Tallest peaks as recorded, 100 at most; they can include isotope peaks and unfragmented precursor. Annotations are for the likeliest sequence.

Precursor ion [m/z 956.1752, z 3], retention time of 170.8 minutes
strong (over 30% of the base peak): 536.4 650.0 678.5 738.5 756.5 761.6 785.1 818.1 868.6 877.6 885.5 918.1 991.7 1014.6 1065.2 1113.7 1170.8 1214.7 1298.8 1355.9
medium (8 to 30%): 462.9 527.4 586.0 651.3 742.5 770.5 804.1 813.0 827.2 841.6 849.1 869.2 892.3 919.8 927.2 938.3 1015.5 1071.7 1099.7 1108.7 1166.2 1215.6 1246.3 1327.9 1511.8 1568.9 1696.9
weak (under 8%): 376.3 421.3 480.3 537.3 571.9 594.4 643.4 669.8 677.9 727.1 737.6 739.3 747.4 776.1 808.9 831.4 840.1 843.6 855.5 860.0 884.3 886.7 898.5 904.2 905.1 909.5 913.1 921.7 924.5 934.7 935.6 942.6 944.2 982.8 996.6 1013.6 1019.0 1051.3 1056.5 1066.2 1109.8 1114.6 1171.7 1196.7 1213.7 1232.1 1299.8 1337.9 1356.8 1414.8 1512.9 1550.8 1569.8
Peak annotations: y1 (376.3) | y2 (536.4) | y3 (651.3) | y4 (738.5) | y5 (885.5) | y6 (1014.6) | y7 (1113.7) | y8 (1214.7) | y9 (1327.9) | y10 (1414.8) | y11 (1511.8) | y11 2+ (756.5) | y12 (1568.9) | y12 2+ (785.1) | y13 (1696.9) | y13 2+ (849.1) | y14 2+ (898.5) | y16 2+ (1013.6) | b2 (480.3) | b3 (643.4) | b4 (742.5) | b5 (841.6) | b5 2+ (421.3) | b6 (942.6) | b7 (1071.7) | b8 (1170.8) | b8 2+ (586.0) | b9 (1298.8) | b9 2+ (650.0) | b10 (1355.9) | b10 2+ (678.5) | b11 2+ (727.1) | b12 2+ (770.5) | b13 2+ (827.2) | b14 2+ (877.6) | b15 2+ (927.2) | b16 2+ (991.7) | b17 2+ (1065.2) | b18 2+ (1108.7) | b19 2+ (1166.2) | b20 2+ (1246.3) | y6-H2O (996.6) | y8-H2O (1196.7) | b6-H2O 2+ (462.9) | b10-H2O (1337.9) | b12-H2O 2+ (761.6) | b13-H2O 2+ (818.1) | b15-H2O 2+ (918.1) | b18-H2O 2+ (1099.7) | b14-H2O 2+ or y5-NH3 (868.6) | y2 13C (537.3) | y4 13C (739.3) | y5 13C (886.7) | y6 13C (1015.5) | y7 13C (1114.6) | b8 13C (1171.7) | y8 13C (1215.6) | b9 13C (1299.8) | b10 13C (1356.8) | y11 13C (1512.9) | y12 13C (1569.8)
Sequence: (+229.16)-LHYVVTEVQGPSITVEFSDC(+57.02)K(+229.16) 0.99
Monoisotopic mass: 2865.4988 Da
Mass error: +1.7 ppm
Intensity explained: 87%
Backbone bonds with an ion: 19 of 20
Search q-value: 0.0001
Protein match: Transformation/transcription domain-associated protein (TRRAP, Q9Y4A5)
Species: Homo sapiens
Observed mass: 2865.504 Da

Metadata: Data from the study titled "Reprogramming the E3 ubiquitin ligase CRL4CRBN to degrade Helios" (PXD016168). The sample originates from Homo sapiens. Sample details: run type: fraction series; strain: Jurkat; material: cells; health: T-cell acute lymphoblastic leukemia cell line; time: 4 hours; tmt channels: vehicle (DMSO) x3, ALV1 1 µM, ALV2 1 µM; fraction: 19. Digestion of the proteins employed trypsin. MS instrument: Orbitrap Fusion Lumos | fragmentation: CID. Fragment m/z values are accurate only to about 0.5.